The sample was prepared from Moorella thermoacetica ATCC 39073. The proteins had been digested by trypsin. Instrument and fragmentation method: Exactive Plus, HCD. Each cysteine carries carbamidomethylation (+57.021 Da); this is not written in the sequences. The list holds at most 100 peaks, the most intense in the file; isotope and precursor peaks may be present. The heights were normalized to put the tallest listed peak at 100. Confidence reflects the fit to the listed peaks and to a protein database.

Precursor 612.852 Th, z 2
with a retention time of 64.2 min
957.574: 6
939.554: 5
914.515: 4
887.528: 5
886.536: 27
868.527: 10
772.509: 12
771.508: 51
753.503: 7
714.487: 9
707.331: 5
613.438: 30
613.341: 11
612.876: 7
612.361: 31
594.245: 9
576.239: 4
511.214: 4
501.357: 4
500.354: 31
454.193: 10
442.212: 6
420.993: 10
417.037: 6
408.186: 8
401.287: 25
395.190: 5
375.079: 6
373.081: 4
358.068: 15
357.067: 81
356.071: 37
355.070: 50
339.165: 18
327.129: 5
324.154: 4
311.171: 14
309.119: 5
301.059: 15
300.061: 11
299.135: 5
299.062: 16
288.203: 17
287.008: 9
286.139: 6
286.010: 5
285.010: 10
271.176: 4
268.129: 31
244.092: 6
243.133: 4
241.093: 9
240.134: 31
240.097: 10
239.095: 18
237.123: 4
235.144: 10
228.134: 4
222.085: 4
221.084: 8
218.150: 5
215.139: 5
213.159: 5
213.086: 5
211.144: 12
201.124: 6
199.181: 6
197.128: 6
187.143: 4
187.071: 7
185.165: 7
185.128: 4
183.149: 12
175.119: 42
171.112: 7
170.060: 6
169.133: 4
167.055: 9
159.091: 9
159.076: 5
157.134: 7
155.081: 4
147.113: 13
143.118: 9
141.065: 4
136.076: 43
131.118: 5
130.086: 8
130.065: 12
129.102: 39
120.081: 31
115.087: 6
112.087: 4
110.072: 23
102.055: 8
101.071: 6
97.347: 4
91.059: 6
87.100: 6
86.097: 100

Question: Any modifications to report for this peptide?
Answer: Modified: yes (cyclisation to pyroglutamate on the N-terminus).

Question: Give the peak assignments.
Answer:
y1+ 175.119
y2+ 288.203
y3+ 401.287
y4+ 500.354
y6+ 714.487
y7+ 771.508
y8+ 886.536
y9+ 957.574
b3+ 268.129
b4+ 339.165
b5+ 454.193
b6+ 511.214
y2-NH3+ 271.176
y7-H2O+ 753.503
y8-H2O+ 868.527
y9-H2O+ 939.554
b8-H2O+ 707.331
a2+ 141.065
a3+ 240.134
a4+ 311.171
int(GVA) 228.134
int(ADG) 244.092
int(VAD) 286.139
imm. L/I 86.097
imm. Q 101.071
imm. R-NH3 112.087
imm. L/I isotope 87.100
y4+ isotope 501.357
y7+ isotope 772.509

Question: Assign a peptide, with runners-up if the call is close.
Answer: [Gln->pyro-Glu]-QGVADGTIVILR, probability 0.99